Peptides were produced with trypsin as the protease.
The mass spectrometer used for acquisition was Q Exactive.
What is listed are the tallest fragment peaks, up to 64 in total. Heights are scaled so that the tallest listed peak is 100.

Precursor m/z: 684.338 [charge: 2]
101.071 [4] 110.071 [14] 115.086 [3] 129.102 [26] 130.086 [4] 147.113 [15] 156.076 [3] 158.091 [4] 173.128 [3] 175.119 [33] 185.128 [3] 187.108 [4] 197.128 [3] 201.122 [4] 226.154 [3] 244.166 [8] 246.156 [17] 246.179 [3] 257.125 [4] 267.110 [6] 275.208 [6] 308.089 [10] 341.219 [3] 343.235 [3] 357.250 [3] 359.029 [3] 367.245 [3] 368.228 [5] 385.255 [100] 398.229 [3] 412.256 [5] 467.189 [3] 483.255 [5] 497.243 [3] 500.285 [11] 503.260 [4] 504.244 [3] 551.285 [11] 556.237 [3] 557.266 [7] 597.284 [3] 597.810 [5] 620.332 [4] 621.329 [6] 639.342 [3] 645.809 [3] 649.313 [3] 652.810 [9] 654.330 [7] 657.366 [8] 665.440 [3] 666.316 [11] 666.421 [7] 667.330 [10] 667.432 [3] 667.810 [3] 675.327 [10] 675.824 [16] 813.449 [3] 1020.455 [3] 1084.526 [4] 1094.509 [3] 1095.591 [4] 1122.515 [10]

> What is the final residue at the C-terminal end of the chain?
The residue is arginine (R).

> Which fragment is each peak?
175.119 (y(1)), 246.156 (y(2)), 503.260 (y(4)), 551.285 (y(9)^2), 267.110 (b(2)), 467.189 (b(4)), 497.243 (b(8)^2), 1122.515 (b(9)), 597.284 (b(10)^2), 158.091 (y(1)-NH3), 1084.526 (y(9)-NH3), 675.327 (precursor-H2O^2), 675.824 (precursor-NH3^2), 101.071 (immonium Q), 110.071 (immonium H)

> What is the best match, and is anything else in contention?
HEAERLEQEAR
ID confidence: confident
Other candidates: -

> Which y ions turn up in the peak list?
y1, y2, y4 and y9.

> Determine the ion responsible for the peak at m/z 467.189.
For m/z 467.189, the assignment is b(4): the first 4 residues (HEAE), charge 1+.

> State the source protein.
Major vault protein (mvp, Q6P3L0), residues 679 to 689.